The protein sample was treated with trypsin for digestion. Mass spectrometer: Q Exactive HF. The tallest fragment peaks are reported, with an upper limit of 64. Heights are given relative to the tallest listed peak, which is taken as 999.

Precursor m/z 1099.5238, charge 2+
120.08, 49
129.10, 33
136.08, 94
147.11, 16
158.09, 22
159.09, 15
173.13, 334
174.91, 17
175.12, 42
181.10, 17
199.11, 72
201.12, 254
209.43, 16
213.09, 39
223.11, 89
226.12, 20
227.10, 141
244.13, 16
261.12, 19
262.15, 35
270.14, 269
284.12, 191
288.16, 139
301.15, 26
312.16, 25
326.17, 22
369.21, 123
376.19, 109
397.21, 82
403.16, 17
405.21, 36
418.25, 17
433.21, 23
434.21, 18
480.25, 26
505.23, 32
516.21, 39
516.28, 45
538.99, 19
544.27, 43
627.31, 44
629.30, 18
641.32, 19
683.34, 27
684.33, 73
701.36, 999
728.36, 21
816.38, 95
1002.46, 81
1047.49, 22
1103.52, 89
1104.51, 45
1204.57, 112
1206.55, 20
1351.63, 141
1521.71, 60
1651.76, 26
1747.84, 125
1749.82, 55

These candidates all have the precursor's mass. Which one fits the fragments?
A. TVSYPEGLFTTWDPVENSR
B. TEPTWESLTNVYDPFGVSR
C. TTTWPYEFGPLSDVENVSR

A, i.e. TVSYPEGLFTTWDPVENSR. How many b and y ions match? 14 for A, 2 for B and 2 for C.

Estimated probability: 0.99
Matched peaks:
- 175.12: y(1)
- 262.15: y(2)
- 376.19: y(3)
- 505.23: y(4)
- 701.36: y(6)
- 816.38: y(7)
- 1002.46: y(8)
- 1103.52: y(9)
- 1204.57: y(10)
- 1351.63: y(11)
- 1521.71: y(13)
- 1747.84: y(15)
- 201.12: b(2)
- 288.16: b(3)
- 158.09: y(1)-NH3
- 683.34: y(6)-H2O
- 684.33: y(6)-NH3
- 270.14: b(3)-H2O
- 433.21: b(4)-H2O
- 173.13: a(2)
- 199.11: internal-PE-CO
- 213.09: internal-DP
- 227.10: internal-PE
- 261.12: internal-YP
- 284.12: internal-PEG
- 312.16: internal-DPV
- 326.17: internal-PVE
- 397.21: internal-PEGL
- 544.27: internal-PEGLF
- 120.08: imm(F)
- 136.08: imm(Y)
- 159.09: imm(W)